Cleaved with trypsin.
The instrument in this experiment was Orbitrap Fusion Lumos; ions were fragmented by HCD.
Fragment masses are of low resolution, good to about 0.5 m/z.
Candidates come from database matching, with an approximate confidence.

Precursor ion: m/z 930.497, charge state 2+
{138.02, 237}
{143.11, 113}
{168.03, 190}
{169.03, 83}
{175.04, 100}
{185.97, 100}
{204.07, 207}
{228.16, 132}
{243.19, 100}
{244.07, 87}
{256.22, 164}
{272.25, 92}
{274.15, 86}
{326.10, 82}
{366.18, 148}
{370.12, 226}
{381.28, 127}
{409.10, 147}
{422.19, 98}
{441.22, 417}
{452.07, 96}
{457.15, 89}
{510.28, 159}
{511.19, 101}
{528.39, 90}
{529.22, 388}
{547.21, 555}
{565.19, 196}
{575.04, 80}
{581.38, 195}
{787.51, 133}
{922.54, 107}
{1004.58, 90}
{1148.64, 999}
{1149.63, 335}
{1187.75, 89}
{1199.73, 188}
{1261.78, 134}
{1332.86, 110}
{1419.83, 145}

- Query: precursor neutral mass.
  It comes to 1858.979 Da, via (m/z − 1.00728) × 2.

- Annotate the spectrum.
  m/z 1148.64: y10
m/z 441.22: b4
m/z 1149.63: y10 isotope
m/z 370.12: b3
m/z 581.38: b6-H2O
m/z 256.22: b2
m/z 510.28: b5-H2O
m/z 1419.83: y13
m/z 1261.78: y11
m/z 228.16: a2
m/z 143.11: b1
m/z 1332.86: y12
m/z 922.54: y8
m/z 528.39: b5
m/z 575.04: y10^2

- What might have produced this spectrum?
  [+43.0058]-VLNASAIPEGQFIDSKK
ID confidence: 0.90

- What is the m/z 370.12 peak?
  Peak at m/z 370.12, assigned b3: the first 3 residues (VLN), charge 1+.